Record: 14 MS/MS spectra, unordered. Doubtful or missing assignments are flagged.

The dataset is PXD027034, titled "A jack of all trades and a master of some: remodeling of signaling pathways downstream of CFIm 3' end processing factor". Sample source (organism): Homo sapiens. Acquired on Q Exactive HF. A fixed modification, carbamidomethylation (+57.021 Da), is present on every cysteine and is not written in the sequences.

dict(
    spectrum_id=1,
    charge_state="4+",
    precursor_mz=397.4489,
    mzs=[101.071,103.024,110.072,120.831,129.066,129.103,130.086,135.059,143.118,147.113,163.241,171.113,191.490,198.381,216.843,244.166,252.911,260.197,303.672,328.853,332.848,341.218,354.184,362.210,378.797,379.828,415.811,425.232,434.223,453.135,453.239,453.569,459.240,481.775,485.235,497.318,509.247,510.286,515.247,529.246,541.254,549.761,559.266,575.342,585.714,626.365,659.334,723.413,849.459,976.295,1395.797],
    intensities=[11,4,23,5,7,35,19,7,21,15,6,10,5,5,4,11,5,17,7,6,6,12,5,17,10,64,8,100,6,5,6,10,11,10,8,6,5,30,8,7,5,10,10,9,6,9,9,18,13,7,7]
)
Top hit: no confident match

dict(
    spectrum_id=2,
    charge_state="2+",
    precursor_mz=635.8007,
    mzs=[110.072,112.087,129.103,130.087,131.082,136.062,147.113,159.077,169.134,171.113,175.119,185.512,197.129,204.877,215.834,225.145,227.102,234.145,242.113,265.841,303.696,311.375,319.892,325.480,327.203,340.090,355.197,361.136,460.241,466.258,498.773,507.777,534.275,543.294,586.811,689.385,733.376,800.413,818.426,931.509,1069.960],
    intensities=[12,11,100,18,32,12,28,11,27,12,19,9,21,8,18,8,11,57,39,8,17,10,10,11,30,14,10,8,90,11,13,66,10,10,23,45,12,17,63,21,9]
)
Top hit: SAT(ph)LETKPESK (0.99)
Calculated monoisotopic mass: 1269.5854 Da; Precursor error: +1.2 ppm; Bond coverage: 7 of 10; Order not fixed by the main ion series: S1-A2, T6-K7, P8-E9
Annotation:
147.113,y1
234.145,y2
460.241,y4
689.385,y6
818.426,y7
931.509,y8
466.258,y8 2+
159.077,b2
340.090,b3
129.103,y1-H2O
130.087,y1-NH3
800.413,y7-H2O
507.777,y9-H3PO4 2+
543.294,y10-H3PO4 2+
242.113,b3-H3PO4
355.197,b4-H3PO4
131.082,a2
586.811,precursor-H3PO4 2+
227.102,internal PE
327.203,internal TKP

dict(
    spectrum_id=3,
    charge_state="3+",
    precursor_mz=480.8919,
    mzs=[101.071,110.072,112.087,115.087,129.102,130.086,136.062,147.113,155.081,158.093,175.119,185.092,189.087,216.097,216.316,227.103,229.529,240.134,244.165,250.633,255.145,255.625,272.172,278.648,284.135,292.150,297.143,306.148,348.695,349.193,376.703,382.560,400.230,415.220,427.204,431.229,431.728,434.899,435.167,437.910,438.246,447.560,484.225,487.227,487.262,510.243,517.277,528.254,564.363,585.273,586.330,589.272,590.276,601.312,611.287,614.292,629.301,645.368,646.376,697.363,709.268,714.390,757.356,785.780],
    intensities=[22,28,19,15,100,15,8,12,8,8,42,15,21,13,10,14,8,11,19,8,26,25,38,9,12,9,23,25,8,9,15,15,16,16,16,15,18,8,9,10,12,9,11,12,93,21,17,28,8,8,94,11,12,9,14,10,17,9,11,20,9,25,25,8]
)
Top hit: RSNS(ph)TTQVSQPR (0.55); alternatively RS(ph)NSTTQVSQPR (0.35); alternatively RSNST(ph)TQVSQPR (0.05)
Annotation, taking the likeliest candidate:
175.119,y1
272.172,y2
400.230,y3
487.262,y4
586.330,y5
714.390,y6
158.093,y1-NH3
255.145,y2-NH3
697.363,y6-NH3
348.695,y6-H2O 2+
427.204,b4-H3PO4
528.254,b5-H3PO4
629.301,b6-H3PO4
709.268,b6-H2O
757.356,b7-H3PO4
216.097,internal SQ
101.071,Imm-Q
112.087,Imm-R-NH3

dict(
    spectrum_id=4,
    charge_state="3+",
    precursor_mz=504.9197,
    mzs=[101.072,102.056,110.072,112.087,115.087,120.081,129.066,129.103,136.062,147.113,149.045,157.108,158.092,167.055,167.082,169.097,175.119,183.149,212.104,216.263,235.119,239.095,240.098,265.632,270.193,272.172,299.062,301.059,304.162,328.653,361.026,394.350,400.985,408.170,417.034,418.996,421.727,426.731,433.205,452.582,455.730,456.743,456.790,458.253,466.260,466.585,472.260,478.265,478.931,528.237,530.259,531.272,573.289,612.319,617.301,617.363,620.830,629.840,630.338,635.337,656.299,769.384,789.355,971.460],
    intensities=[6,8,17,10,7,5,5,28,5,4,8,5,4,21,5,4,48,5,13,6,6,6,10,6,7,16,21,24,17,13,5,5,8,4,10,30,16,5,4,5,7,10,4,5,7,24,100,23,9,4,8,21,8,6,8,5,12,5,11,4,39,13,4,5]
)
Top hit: no confident match

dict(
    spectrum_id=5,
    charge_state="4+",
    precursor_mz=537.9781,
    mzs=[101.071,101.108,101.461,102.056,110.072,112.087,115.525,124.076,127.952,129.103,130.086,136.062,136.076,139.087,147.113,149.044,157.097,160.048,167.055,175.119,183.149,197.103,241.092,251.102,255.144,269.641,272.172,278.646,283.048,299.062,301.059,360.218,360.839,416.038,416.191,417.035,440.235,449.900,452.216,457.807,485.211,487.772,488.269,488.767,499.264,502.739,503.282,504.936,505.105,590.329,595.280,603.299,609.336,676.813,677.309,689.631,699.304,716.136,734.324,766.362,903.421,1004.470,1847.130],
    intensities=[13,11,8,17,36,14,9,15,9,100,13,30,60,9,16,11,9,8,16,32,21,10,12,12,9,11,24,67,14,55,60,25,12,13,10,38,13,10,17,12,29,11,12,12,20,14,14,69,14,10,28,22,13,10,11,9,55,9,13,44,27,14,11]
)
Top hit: GRSDS(ph)VDYGQTHYYHQR (0.90); alternatively GRS(ph)DSVDYGQTHYYHQR (0.10)
Calculated monoisotopic mass: 2147.8810 Da; Precursor error: +1.0 ppm; Bond coverage: 10 of 16; Order not fixed by the main ion series: G1-D4, S5-V6, G9-Q10, H15-Q16
Annotation, taking the likeliest candidate:
175.119,y1
440.235,y3
603.299,y4
766.362,y5
903.421,y6
452.216,y6 2+
1004.470,y7
502.739,y7 2+
595.280,y9 2+
676.813,y10 2+
734.324,y11 2+
416.191,b4
197.103,b2-NH3
485.211,b5-H3PO4
699.304,b7-H3PO4
101.071,Imm-Q
110.072,Imm-H
112.087,Imm-R-NH3
136.076,Imm-Y
677.309,y10 2+ isotope

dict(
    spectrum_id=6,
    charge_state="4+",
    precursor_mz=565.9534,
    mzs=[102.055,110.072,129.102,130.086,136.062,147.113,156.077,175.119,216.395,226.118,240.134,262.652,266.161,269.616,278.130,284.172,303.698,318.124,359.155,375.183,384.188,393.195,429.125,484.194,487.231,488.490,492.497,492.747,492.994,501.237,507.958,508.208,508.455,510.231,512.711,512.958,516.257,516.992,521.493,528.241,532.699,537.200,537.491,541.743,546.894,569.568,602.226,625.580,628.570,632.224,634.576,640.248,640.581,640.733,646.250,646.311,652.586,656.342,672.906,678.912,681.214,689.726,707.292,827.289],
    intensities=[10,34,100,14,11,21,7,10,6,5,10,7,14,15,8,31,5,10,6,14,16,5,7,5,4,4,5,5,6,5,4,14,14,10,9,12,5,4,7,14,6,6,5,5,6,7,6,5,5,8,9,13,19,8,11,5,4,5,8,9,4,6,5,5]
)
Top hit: KDDSHS(ph)AEDS(ph)EDEKEDHK (0.55); alternatively KDDS(ph)HSAEDS(ph)EDEKEDHK (0.40); alternatively KDDS(ph)HS(ph)AEDSEDEKEDHK (0.05)
Annotation, taking the likeliest candidate:
147.113,y1
284.172,y2
528.241,y4
656.342,y5
393.195,y6 2+
359.155,b3
129.102,y1-H2O
130.086,y1-NH3
266.161,y2-H2O
510.231,y4-H2O
384.188,y6-H2O 2+
707.292,y12-H3PO4 2+
226.118,b2-H2O
484.194,b9-H3PO4 2+
689.726,b12-H3PO4 2+
102.055,Imm-E
110.072,Imm-H

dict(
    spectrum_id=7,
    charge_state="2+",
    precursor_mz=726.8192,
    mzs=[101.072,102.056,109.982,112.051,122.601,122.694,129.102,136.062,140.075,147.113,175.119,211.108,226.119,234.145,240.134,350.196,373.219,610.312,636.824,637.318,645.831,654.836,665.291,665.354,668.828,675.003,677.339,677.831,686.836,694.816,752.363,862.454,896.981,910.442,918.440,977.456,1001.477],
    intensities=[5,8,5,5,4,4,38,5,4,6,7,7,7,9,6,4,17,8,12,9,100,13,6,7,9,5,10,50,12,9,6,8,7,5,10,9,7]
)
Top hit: no reliable match

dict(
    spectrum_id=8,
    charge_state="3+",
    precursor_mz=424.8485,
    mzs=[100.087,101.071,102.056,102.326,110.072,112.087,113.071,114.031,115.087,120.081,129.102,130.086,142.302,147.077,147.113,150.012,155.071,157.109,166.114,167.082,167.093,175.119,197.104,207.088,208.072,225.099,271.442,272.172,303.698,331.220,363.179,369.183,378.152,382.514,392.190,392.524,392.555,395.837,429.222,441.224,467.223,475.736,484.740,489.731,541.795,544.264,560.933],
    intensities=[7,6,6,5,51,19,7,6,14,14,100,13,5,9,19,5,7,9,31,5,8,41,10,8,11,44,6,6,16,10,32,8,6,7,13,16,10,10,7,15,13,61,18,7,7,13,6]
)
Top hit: SHS(ph)FCKDRR (0.95)
Calculated monoisotopic mass: 1271.5231 Da; Precursor error: +0.5 ppm; Bond coverage: 5 of 8; Order not fixed by the main ion series: F4-D7
Annotation:
175.119,y1
331.220,y2
166.114,y2 2+
441.224,y6 2+
395.837,y8 3+
225.099,b2
157.109,y1-H2O
429.222,y3-NH3
475.736,y7-H3PO4 2+
544.264,y8-H3PO4 2+
207.088,b2-H2O
197.104,a2
392.190,precursor-H3PO4 3+
110.072,Imm-H
112.087,Imm-R-NH3
120.081,Imm-F
392.524,precursor-H3PO4 3+ isotope

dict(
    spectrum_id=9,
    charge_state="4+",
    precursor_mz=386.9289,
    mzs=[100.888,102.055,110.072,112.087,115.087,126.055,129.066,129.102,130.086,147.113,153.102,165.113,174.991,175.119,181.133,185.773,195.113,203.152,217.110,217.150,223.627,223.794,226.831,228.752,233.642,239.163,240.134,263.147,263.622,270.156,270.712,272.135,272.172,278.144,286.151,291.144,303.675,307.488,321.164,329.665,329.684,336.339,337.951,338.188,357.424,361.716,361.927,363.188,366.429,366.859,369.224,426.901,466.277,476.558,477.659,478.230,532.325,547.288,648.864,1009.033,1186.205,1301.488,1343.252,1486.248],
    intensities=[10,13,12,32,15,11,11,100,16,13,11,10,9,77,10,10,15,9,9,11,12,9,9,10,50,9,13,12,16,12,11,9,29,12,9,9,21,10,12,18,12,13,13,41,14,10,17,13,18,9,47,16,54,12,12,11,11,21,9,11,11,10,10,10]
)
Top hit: no confident match

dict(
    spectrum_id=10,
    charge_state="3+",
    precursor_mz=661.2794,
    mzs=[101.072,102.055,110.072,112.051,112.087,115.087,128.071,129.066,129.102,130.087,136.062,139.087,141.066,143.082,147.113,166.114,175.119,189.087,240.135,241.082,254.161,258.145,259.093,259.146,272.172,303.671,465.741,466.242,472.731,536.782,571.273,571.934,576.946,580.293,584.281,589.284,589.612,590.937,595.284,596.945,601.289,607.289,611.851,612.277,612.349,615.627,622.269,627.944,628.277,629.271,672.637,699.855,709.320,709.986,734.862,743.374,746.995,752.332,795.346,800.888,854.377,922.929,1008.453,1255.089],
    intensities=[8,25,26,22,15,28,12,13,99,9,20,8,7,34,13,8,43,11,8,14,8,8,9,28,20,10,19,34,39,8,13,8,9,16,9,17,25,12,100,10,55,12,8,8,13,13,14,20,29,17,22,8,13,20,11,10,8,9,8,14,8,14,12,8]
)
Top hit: not identified

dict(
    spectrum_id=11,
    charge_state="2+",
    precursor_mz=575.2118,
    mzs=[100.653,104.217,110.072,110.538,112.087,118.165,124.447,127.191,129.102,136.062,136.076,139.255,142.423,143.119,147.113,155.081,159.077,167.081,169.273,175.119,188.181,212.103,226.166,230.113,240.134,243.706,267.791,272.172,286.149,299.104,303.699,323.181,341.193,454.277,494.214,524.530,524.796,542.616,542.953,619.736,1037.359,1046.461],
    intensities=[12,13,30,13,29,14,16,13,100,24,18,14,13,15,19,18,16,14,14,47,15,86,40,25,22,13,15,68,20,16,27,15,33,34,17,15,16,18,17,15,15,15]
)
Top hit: unidentified

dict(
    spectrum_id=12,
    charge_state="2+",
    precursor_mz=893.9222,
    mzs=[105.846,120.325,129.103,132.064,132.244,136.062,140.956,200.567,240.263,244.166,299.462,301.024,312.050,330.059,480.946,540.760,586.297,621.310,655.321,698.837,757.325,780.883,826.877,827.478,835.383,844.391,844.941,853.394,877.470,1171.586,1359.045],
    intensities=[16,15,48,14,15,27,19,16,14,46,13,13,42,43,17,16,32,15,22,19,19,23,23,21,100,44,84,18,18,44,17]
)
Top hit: unknown

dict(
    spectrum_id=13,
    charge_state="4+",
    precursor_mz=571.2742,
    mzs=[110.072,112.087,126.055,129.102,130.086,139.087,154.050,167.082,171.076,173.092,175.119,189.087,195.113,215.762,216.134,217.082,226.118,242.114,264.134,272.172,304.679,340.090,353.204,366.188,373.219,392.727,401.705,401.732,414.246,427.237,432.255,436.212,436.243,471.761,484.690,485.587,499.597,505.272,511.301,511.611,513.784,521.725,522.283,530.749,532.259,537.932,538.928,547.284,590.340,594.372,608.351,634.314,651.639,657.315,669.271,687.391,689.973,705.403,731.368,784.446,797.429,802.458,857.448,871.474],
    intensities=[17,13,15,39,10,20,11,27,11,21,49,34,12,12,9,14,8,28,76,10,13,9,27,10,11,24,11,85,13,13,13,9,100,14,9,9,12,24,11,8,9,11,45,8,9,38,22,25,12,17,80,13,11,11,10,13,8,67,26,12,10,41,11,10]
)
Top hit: not identified

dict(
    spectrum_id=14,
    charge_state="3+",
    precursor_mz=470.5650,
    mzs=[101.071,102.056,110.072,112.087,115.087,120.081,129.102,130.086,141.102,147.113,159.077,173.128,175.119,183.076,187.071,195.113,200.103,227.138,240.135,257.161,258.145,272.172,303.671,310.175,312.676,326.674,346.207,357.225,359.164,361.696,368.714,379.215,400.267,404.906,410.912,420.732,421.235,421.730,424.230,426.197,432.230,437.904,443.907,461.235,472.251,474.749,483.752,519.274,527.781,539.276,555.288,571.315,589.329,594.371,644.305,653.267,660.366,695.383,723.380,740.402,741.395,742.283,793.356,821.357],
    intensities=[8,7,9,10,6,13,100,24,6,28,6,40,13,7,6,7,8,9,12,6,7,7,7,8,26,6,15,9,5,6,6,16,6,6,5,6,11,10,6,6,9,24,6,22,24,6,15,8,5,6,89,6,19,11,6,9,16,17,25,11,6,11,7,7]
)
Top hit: no peptide assigned